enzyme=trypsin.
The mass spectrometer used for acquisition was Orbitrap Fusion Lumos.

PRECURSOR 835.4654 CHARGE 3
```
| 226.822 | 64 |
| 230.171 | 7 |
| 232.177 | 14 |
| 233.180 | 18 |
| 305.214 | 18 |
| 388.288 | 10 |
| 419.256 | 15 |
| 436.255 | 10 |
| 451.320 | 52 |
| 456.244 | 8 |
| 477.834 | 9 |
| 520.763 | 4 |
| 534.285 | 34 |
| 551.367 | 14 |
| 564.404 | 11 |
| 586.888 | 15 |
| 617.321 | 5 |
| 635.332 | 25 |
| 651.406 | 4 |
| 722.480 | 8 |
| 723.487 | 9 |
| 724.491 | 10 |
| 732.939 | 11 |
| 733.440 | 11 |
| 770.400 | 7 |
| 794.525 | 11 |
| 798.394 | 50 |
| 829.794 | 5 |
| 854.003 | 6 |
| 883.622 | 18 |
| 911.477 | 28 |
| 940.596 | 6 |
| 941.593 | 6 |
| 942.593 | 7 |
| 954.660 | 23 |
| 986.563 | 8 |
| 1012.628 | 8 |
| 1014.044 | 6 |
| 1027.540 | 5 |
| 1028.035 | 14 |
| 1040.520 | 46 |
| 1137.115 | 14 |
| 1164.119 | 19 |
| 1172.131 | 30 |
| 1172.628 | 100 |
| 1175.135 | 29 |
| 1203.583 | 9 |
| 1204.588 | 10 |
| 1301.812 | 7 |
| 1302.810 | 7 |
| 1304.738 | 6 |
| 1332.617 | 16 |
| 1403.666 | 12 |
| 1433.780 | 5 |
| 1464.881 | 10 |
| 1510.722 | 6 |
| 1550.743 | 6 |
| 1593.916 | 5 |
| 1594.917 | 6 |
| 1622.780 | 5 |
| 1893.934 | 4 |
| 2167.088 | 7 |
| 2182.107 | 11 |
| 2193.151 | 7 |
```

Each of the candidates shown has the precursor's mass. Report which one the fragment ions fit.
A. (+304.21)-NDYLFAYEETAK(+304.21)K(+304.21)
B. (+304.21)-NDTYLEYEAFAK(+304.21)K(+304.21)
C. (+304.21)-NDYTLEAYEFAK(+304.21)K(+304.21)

Chosen: B ((+304.21)-NDTYLEYEAFAK(+304.21)K(+304.21)).

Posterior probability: 0.99
Labelled peaks:
451.32: y1
883.62: y2
954.66: y3
477.83: y3^2
551.37: y4^2
586.89: y5^2
1301.81: y6
651.41: y6^2
1464.88: y7
732.94: y7^2
1593.92: y8
854.00: y9^2
419.26: b1
534.29: b2
635.33: b3
798.39: b4
911.48: b5
1040.52: b6
1203.58: b7
1332.62: b8
1403.67: b9
1550.74: b10
1027.54: b12^2
617.32: b3-H2O
770.40: a4
829.79: prec-NH3^3
305.21: cleaved tag
733.44: y7^2 isotope
1204.59: b7 isotope
1302.81: y6 isotope
1594.92: y8 isotope